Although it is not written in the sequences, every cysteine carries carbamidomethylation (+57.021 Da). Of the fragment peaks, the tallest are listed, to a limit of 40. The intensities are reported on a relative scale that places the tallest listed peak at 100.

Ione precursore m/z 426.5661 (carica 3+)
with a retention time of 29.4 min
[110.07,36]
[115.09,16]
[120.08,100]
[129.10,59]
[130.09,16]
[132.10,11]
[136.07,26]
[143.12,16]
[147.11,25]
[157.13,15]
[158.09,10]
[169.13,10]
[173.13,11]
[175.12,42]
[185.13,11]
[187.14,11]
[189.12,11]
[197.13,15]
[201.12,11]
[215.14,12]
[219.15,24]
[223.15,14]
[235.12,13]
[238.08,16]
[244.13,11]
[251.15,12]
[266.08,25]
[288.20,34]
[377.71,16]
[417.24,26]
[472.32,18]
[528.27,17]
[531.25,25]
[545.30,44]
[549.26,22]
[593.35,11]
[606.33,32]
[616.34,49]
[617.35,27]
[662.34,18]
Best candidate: KDGFTLAQEIR
Estimated confidence: very high
Other contenders: none
PTMs: none
Elemental formula: C56H92N16O18
Calculated monoisotopic mass: 1276.6776 Da
Intensity explained: 50%
Bond coverage: 7 of 10
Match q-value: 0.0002
Measured neutral mass: 1276.676 Da
Residues the ladder does not order: K1-D2, G3-T5
Assigned peaks: 175.12 is y(1)+ +R, 288.20 is y(2)+ +I, 417.24 is y(3)+ +E, 545.30 is y(4)+ +Q, 616.34 is y(5)+ +A, 244.13 is b(2)+ +KD, 549.26 is b(5)+ +GFT, 662.34 is b(6)+ +L, 158.09 is y(1)-NH3+, 528.27 is y(4)-NH3+, 531.25 is b(5)-H2O+, 157.13 is internal LA-CO, 185.13 is internal LA, 187.14 is internal TL-CO, 197.13 is internal TL-H2O, 215.14 is internal TL, 120.08 is immonium F

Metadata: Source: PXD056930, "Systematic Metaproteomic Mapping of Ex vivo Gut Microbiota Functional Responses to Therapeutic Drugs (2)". Recorded for this sample: organism: human gut metagenome; material: feces (ex vivo cultured gut microbiota). Cleavage enzyme: trypsin. Fragmentation was carried out by HCD, with Orbitrap Exploris 480 as the instrument.